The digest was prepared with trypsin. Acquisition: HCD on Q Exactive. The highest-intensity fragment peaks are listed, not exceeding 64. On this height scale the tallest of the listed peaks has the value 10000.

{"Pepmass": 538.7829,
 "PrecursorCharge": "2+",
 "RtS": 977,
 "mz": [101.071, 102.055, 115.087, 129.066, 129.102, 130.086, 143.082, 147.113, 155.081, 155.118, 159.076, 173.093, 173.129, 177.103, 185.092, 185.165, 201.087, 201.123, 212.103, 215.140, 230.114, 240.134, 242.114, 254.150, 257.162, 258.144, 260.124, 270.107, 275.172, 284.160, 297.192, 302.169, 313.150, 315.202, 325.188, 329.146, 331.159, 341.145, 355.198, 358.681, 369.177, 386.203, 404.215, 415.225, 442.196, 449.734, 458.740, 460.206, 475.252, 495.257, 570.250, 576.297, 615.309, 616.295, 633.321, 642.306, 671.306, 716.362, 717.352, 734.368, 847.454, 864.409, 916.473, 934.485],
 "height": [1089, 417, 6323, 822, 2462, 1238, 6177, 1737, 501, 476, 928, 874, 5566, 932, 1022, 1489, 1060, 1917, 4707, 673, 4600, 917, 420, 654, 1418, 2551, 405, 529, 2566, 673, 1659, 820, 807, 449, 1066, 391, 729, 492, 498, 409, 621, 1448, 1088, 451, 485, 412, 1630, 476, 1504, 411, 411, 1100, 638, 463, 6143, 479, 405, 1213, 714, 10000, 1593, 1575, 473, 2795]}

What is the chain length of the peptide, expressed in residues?
Length: 11 residues.

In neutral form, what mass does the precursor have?
1075.551 Da, calculated as (m/z − 1.00728) × 2.

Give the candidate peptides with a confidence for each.
AASLTGTAEQK (confidence 99%)

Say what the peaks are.
Imm-Q (101.07), Imm-E (102.06), a2 (115.09), y1-H2O (129.10), y1-NH3 (130.09), b2 (143.08), y1 (147.11), int(TA-H2O) (155.08), int(AS) (159.08), int(TA) (173.09), int(SL-CO) (173.13), int(AE) (201.09), int(SL) (201.12), b3-H2O (212.10), int(LT) (215.14), b3 (230.11), int(TGT-H2O) (242.11), y2-H2O (257.16), y2-NH3 (258.14), int(TGT) (260.12), y2 (275.17), int(SLT-H2O) (284.16), int(SLT) (302.17), b4-H2O (325.19), int(AEQ) (329.15), int(TGTA) (331.16), y7-H2O++ (358.68), y3-H2O (386.20), y3 (404.22), y8-H2O++ (415.23), y9-H2O++ (458.74), y4 (475.25), y5 (576.30), y6-H2O (615.31), y6-NH3 (616.30), y6 (633.32), y7-H2O (716.36), y7 (734.37), y8 (847.45), y9-H2O (916.47), y9 (934.49)

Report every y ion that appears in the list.
y1, y2, y3, y4, y5, y6, y7, y8 and y9.

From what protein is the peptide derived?
Antifreeze protein (hiC12, Q9SLP7), residues 33 to 43 (shared; other genes: 1).

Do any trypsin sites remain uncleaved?
Zero.

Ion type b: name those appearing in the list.
b2 and b3.